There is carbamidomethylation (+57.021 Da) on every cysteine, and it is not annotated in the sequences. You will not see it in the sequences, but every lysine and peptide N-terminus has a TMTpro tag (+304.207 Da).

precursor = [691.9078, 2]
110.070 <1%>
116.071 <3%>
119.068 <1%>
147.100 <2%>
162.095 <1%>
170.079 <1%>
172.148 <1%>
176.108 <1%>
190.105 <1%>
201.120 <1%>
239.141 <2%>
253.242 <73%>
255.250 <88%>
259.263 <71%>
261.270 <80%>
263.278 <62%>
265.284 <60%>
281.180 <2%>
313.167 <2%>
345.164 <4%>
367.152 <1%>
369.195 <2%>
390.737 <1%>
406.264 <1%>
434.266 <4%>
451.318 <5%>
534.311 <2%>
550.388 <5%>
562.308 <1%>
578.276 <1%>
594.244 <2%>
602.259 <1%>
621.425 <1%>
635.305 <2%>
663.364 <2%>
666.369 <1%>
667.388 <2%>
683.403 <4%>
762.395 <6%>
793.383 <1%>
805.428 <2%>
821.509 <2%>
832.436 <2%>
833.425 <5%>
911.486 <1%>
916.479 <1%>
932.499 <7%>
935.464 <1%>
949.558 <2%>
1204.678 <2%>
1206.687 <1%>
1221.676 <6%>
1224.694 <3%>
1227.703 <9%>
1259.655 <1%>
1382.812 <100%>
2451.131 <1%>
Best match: EQEAAVK (fairly high, 90%)
Elemental formula: C48[13C]14H105N11[15N]4O19
Share of listed intensity explained: 22%
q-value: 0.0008
Measured neutral mass: 1381.801 Da
Residues whose order the peaks leave open: E3-A4
Explained peaks: {"451.318": "y1", "550.388": "y2", "621.425": "y3", "821.509": "y5", "949.558": "y6", "562.308": "b2", "762.395": "b4", "833.425": "b5", "932.499": "b6", "406.264": "a1", "534.311": "a2", "663.364": "a3", "683.403": "precursor-NH3++", "1382.812": "precursor"}

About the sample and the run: Source organism: Cricetulus griseus. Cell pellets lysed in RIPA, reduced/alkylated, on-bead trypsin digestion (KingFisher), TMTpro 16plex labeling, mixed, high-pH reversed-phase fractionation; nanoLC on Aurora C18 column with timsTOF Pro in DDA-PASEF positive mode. Experimental condition: run type: fraction series; strain: CHO-K1 GS; material: cells; extract: tryptic peptides, high pH reversed-phase fraction; fraction: fraction 1. Peptides were produced with trypsin as the protease. Data were collected on timsTOF Pro.